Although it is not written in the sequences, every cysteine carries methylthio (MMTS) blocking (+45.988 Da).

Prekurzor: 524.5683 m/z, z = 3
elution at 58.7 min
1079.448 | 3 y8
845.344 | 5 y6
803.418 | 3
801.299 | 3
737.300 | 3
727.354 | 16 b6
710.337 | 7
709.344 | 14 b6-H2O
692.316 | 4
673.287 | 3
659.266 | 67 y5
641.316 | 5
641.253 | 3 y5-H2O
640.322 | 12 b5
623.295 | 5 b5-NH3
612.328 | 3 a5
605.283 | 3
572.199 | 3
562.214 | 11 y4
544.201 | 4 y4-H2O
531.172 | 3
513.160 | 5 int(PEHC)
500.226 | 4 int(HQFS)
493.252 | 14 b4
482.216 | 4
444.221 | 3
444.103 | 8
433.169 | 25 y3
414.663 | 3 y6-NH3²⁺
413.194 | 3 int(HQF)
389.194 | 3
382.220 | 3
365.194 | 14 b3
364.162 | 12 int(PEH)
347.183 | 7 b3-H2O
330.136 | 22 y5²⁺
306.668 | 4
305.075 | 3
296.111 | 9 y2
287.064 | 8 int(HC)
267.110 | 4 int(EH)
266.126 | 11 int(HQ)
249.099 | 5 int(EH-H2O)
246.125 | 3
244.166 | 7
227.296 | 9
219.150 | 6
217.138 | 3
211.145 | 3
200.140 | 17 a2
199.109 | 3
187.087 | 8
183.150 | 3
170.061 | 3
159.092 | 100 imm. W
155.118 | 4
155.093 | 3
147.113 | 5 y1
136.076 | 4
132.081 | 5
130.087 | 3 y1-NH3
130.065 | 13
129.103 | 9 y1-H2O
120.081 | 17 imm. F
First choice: NIHQFSWPEHCK
Estimated probability: 99%
Alternatives: none
Modified residues: only the fixed ones; Chemical formula: C70H98N20O18S2; Theoretical neutral mass: 1570.6809 Da; Intensity explained: 76%; Bonds covered: 9 of 11; Source protein: Sucrose-phosphate synthase 1 (SPS1, Q94BT0); Location: 648-659; Organism: Arabidopsis thaliana

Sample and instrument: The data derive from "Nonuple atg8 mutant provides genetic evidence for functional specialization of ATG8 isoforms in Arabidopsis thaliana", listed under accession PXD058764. Sampled organism(s): Arabidopsis thaliana. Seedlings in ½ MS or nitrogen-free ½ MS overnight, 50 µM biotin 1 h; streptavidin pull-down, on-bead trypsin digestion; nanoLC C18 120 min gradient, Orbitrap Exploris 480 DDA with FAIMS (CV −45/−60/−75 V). Digest: trypsin. Instrument and fragmentation method: Orbitrap Exploris 480, HCD.